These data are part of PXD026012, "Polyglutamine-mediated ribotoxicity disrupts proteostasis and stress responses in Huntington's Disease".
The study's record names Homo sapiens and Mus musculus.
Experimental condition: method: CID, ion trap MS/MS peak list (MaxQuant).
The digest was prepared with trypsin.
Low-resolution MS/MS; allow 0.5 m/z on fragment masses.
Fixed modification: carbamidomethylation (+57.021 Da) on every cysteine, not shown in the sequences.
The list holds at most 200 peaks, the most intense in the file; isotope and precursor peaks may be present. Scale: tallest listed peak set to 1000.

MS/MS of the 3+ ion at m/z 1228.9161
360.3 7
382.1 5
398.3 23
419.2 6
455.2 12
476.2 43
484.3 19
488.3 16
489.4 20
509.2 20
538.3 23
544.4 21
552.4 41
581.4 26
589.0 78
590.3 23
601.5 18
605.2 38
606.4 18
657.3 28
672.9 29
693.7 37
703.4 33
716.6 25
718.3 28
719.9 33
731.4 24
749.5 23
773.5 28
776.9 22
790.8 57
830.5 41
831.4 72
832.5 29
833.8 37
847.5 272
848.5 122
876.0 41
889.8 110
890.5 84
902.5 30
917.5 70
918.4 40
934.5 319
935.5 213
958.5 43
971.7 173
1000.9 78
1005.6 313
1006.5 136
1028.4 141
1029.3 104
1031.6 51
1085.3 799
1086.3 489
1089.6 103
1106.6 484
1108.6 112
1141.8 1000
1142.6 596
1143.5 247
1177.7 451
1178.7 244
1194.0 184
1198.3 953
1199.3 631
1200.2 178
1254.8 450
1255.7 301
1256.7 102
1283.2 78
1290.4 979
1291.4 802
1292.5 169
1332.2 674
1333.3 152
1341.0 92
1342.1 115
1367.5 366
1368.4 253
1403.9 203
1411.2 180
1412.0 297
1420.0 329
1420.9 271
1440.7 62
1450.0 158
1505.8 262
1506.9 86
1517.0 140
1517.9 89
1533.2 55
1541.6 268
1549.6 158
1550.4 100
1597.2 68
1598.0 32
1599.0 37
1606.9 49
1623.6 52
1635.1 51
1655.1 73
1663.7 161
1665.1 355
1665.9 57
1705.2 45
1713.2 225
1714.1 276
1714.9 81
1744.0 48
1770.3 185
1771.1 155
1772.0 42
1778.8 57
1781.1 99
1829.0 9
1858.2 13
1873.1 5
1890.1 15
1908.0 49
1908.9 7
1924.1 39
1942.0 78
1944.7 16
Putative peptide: CQFGLAQECLHHAQ(-17.03)DYGGLLLLATASGNANMVNK (35%) / CQ(-17.03)FGLAQECLHHAQDYGGLLLLATASGNANMVNK (25%) / CQFGLAQ(-17.03)ECLHHAQDYGGLLLLATASGNANMVNK (10%) / something unlisted (30%)
Matched peaks (top candidate): b_20++ 1141.8; b_23++ 1290.4; b_21++ 1198.3; b_19++ 1085.3; y_11 1106.6; y_12 1177.7; b_22++ 1254.8; b_25-H2O++ or y_26-H2O++ 1367.5; b_26++ 1420.0; y_9 or b_8 934.5; y_10 1005.6; y_8 847.5; y_12 M+1 1178.7; b_32++ 1713.2; y_14 1403.9; b_33++ 1770.3; b_16++ 971.7; b_31++ or b_14 1663.7; b_18++ 1028.4; y_15 1517.0; y_10 M+1 1006.5; y_8 M+1 848.5; b_15++ 889.8; y_11-NH3 1089.6; b_24++ 1341.0; y_15 M+1 1517.9; b_16 1942.0; y_27++ 1440.7; b_15 1778.8; y_18 1744.0; b_4-NH3 476.2; y_8-NH3 830.5; b_30++ 1598.0; b_11++ 672.9; y_7-NH3 773.5; y_3 360.3